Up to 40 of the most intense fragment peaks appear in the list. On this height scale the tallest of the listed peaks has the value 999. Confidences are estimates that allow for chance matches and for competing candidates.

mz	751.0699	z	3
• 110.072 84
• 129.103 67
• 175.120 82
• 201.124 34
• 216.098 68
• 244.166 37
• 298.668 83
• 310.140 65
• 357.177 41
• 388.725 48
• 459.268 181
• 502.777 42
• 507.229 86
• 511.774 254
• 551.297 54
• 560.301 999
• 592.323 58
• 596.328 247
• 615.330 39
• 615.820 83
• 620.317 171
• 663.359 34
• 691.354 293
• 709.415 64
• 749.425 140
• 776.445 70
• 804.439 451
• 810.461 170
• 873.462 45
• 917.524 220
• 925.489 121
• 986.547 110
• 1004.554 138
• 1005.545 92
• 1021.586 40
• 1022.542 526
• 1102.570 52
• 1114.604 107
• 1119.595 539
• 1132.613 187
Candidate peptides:
1. GGGPTHLAILSQPPDTIHGNLR 0.99
Elemental formula: C98H159N31O30
Calculated monoisotopic mass: 2250.1869 Da
Mass error: +0.4 ppm
Bonds covered: 14 of 21
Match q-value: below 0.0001
Measured neutral mass: 2250.188 Da
Residues the ladder does not order: G1-H6, G19-L21
Peak identities:
110.07  imm(H)
175.12  y1
201.12  internal-LS
216.10  internal-SQ
298.67  y5++
310.14  internal-PPD
459.27  y4
502.78  b11++
507.23  b6
511.77  y9++
551.30  y10-H2O++
560.30  y10++
592.32  a7
596.33  y5
615.82  y11-NH3++
620.32  b7
663.36  a8
691.35  b8
709.42  y6
776.45  a9
804.44  b9
810.46  y7
917.52  b10
925.49  y8
986.55  b11-H2O
1004.55  b11
1022.54  y9
1102.57  y10-NH3
1114.60  b12-H2O
1119.60  y10
1132.61  b12

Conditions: Proteins were proteolysed with trypsin. Frag. method: HCD.